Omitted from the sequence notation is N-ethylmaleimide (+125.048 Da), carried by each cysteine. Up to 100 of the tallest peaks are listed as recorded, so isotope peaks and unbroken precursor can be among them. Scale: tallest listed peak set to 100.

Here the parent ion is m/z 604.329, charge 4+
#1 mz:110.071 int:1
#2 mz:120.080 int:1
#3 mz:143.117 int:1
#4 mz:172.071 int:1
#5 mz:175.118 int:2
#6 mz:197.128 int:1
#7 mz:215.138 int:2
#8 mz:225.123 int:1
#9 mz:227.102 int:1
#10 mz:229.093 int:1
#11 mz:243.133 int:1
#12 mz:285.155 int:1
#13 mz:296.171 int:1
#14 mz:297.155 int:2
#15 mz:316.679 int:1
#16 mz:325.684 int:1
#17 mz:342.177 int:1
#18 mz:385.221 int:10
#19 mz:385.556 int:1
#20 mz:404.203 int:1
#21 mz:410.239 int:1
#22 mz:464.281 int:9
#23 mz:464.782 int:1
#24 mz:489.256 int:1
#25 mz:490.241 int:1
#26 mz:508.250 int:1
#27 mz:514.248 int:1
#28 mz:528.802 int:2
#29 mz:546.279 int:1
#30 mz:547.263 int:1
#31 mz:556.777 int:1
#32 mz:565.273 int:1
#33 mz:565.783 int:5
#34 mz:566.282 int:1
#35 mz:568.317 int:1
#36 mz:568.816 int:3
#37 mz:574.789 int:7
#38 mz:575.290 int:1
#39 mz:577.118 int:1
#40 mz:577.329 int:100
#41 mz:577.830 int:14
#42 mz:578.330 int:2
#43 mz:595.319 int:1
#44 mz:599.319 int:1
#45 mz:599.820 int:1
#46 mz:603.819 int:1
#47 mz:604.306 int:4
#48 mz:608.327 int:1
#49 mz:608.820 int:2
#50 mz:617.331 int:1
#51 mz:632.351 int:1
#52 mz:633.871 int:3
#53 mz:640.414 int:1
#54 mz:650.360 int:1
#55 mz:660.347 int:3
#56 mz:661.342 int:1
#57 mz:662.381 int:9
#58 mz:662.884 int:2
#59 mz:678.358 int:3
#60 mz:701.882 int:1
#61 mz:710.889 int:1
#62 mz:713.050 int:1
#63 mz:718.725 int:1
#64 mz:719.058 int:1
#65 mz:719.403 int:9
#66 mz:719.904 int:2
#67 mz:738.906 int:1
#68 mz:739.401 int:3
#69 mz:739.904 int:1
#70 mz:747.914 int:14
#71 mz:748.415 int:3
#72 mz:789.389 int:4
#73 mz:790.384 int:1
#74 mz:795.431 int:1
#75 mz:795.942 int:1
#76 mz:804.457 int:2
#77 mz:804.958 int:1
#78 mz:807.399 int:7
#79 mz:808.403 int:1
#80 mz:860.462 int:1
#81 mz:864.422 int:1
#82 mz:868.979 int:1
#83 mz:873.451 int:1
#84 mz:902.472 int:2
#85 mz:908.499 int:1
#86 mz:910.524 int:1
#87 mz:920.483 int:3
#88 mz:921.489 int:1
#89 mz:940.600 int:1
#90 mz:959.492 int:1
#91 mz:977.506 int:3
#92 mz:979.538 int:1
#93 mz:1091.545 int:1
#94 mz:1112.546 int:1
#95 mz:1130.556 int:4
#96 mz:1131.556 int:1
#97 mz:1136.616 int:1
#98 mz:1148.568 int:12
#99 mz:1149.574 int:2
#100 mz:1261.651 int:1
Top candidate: EIQHGIELGNGIPEMRPIALAR [0.99]
Modified residues: none
Formula: C105H176N32O31S
Theoretical neutral mass: 2413.2900 Da
Explained intensity: 90%
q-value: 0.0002
Measured neutral mass: 2413.287 Da
Stretches of unproven order: E1-I2, Q3-H4, M15-R16, P17-A21
Peak assignments: 175.118 [y1], 640.414 [y6], 464.281 [y8²⁺], 528.802 [y9²⁺], 577.329 [y10²⁺], 385.221 [y10³⁺], 633.871 [y11²⁺], 662.381 [y12²⁺], 719.403 [y13²⁺], 747.914 [y14²⁺], 804.457 [y15²⁺], 868.979 [y16²⁺], 243.133 [b2], 508.250 [b4], 565.273 [b5], 678.358 [b6], 807.399 [b7], 404.203 [b7²⁺], 920.483 [b8], 977.506 [b9], 489.256 [b9²⁺], 1091.545 [b10], 546.279 [b10²⁺], 1148.568 [b11], 574.789 [b11²⁺], 1261.651 [b12], 910.524 [y8-NH3], 1136.616 [y10-NH3], 568.816 [y10-NH3²⁺], 710.889 [y13-NH3²⁺], 738.906 [y14-H2O²⁺], 739.401 [y14-NH3²⁺], 795.942 [y15-NH3²⁺], 860.462 [y16-NH3²⁺], 225.123 [b2-H2O], 490.241 [b4-H2O], 547.263 [b5-H2O], 660.347 [b6-H2O], 789.389 [b7-H2O], 902.472 [b8-H2O], 959.492 [b9-H2O], 1130.556 [b11-H2O], 565.783 [b11-H2O²⁺], 215.138 [a2], 650.360 [a6], 172.071 [GN internal], 227.102 [PE internal], 229.093 [GNG internal], 285.155 [LGN internal], 342.177 [LGNG internal], 514.248 [PEMR internal], 110.071 [immonium H], 385.556 [y10³⁺ iso1], 464.782 [y8²⁺ iso1], 566.282 [b11-H2O²⁺ iso1], 575.290 [b11²⁺ iso1], 577.830 [y10²⁺ iso1], 578.330 [y10²⁺ iso2], 662.884 [y12²⁺ iso1], 719.904 [y13²⁺ iso1], 739.904 [y14-NH3²⁺ iso1], 748.415 [y14²⁺ iso1], 804.958 [y15²⁺ iso1], 808.403 [b7 iso1], 921.489 [b8 iso1], 1131.556 [b11-H2O iso1], 1149.574 [b11 iso1]

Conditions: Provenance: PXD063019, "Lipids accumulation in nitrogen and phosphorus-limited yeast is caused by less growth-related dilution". The study covers Yarrowia lipolytica and Rhodotorula toruloides. Recorded for this sample: strain: IFO0880; material: cells; method: label-free data-dependent acquisition, Orbitrap Fusion Lumos. Protein cleavage by trypsin. Fragmentation used: HCD.